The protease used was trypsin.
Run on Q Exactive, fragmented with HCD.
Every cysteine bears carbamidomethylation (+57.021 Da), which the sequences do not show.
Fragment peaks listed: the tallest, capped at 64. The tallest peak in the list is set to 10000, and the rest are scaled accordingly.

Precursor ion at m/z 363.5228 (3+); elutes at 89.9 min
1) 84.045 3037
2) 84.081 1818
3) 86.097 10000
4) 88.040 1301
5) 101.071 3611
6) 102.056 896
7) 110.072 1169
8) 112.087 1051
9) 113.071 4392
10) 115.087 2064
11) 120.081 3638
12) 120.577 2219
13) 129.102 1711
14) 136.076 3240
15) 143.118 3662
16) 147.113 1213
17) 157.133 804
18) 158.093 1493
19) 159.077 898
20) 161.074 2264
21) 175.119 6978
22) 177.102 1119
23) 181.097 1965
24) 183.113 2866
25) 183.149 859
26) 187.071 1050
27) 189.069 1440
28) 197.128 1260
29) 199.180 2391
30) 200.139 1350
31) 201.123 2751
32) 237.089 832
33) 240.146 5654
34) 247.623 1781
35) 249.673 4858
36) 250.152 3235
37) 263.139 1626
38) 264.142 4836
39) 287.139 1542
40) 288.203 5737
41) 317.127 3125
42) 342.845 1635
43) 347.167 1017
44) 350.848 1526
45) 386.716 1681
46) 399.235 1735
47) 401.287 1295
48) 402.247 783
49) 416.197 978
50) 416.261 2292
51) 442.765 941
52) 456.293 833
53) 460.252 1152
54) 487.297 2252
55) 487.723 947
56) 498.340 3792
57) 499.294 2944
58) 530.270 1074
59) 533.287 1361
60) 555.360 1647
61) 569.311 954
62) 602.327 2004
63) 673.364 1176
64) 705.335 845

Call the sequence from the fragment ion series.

Precursor record: m/z 363.5228 | charge 3+ | neutral mass 1087.547 Da.

y series from the C-terminal end, starting value H2O + H+ (19.018):
y1 175.119: +156.101 = R
y2 288.203: +113.084 = L/I
y3 416.261: +128.058 = Q
y4 487.297: +71.036 = A
y5 602.327: +115.030 = D
y6 673.364: +71.037 = A
From the final y ion to the full peptide (MH+): 415.19 = residues not identified by this step

b series read N-terminus first; origin at a proton (1.007):
b2 189.069: +188.062 = possibly G + M, or S + T (order not shown)
b3 317.127: +128.058 = Q
b4 416.197: +99.070 = V

So far the sequence reads (188.062 Da)QVADAQLR, with masses in place of the unread parts. Mass does not tell L from I, so L stands for either.

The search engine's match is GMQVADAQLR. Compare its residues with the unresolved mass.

188.062 Da is GM, whose residues add up to 188.062.
Whole peptide: calculated 1087.544 Da, measured 1087.547.

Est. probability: 99%
Fragment ions: 86.097 = immonium L/I, 175.119 = y1, 288.203 = y2, 101.071 = immonium Q, 317.127 = b3, 84.045 = immonium Q-NH3, 416.261 = y3, 161.074 = a2, 487.297 = y4, 602.327 = y5, 399.235 = y3-NH3, 386.716 = y7++, 158.093 = y1-NH3, 189.069 = b2, 88.040 = immonium D, 673.364 = y6, 112.087 = immonium R-NH3, 416.197 = b4